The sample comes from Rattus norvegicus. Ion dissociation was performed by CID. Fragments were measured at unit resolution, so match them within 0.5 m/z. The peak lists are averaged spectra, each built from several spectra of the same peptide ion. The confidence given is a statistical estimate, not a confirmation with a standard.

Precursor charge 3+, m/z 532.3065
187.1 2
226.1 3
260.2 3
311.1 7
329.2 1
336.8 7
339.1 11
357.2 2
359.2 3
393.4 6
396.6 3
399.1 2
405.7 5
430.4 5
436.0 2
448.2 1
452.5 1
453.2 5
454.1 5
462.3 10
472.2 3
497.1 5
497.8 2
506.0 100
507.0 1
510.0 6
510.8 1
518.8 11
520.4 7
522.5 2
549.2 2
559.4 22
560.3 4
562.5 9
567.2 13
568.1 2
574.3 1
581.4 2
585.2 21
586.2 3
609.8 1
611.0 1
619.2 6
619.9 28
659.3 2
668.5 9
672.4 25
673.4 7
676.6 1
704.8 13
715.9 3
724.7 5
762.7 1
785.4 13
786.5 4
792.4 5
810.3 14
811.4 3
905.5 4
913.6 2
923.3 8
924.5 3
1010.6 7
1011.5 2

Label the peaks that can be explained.
ion	m/z
b3-18	226.1
y2	260.2
y6^2+	336.8
b4-18	339.1
b4	357.2
y3	359.2
y7^2+	393.4
b8-18^2+	396.6
b8^2+	405.7
b9-18^2+	453.2
b5-18	454.1
b9^2+	462.3
b5	472.2
y9^2+	506.0
b10^2+	518.8
y5	559.4
y5 13C	560.3
y10^2+	562.5
b6-18	567.2
b6-18 13C	568.1
b6	585.2
b6 13C	586.2
y11^2+	619.9
b13^2+	668.5
y6	672.4
y6 13C	673.4
y13^2+	704.8
b14-18^2+	715.9
y7	785.4
y7 13C	786.5
b8-18	792.4
b8	810.3
b8 13C	811.4
y8	913.6
b9	923.3
y9	1010.6
y9 13C	1011.5

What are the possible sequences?
* ADGLDIPQLLEAVLK (99%)